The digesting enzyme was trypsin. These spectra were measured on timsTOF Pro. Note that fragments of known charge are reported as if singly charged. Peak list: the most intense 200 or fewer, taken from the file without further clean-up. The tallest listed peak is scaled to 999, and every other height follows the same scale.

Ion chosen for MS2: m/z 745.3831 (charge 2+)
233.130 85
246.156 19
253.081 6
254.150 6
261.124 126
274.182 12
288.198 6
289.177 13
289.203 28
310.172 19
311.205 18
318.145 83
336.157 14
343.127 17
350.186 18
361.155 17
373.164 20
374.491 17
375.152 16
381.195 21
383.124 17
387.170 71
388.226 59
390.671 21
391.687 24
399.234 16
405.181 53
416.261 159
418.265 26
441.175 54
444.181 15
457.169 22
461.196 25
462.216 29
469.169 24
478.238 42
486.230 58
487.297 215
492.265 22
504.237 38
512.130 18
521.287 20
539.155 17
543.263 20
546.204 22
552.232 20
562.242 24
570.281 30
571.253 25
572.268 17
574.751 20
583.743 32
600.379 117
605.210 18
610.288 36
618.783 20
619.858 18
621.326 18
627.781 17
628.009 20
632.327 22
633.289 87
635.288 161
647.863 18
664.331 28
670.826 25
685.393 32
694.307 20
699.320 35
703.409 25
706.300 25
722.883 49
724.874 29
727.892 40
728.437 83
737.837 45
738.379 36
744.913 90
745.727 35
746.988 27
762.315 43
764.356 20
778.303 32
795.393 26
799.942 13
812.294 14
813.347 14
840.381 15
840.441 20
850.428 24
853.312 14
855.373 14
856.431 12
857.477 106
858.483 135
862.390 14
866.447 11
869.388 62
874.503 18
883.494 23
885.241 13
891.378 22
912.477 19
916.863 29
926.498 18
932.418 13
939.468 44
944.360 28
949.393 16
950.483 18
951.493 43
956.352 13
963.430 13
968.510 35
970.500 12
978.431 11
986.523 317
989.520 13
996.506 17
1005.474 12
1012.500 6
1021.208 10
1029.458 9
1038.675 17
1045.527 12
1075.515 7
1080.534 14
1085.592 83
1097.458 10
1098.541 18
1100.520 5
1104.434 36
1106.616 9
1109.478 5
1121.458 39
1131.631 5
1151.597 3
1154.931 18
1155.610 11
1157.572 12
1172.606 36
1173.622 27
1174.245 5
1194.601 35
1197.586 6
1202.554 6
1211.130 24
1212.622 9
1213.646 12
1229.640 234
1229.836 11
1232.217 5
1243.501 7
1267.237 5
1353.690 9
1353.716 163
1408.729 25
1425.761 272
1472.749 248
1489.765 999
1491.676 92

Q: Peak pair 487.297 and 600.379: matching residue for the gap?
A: The two peaks differ by 113.082; this matches leucine or isoleucine (L/I), residue mass 113.084.

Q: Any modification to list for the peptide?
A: Yes, the following: oxidation on M1.

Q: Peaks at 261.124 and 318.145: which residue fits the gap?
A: The gap is 57.021, which matches glycine (G), residue mass 57.021.

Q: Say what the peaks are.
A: a2 (233.130), b3-CH4SO (254.150), b2 (261.124), y2 (288.198), b3 (318.145), b4-H2O (387.170), y3-NH3 (399.234), b4 (405.181), y3 (416.261), b5-H2O (486.230), y4 (487.297), b5 (504.237), y5 (600.379), b6 (633.289), y6 (728.437), b7 (762.315), y7-NH3 (840.441), y7 (857.477), b9-CH4SO (939.468), y8-H2O (968.510), y8 (986.523), y9 (1085.592), y10-NH3 (1155.610), y10 (1172.606), b11 (1202.554), y11-NH3 (1212.622), y11 (1229.640), parent (1489.765)

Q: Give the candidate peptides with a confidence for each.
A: M(+15.99)IGSVEEQLAQLR (0.99)

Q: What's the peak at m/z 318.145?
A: The peak at m/z 318.145 comes from b3, that is, the first 3 residues (MIG), charge 1+.

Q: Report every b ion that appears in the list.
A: b2, b3, b4, b5, b6, b7 and b11.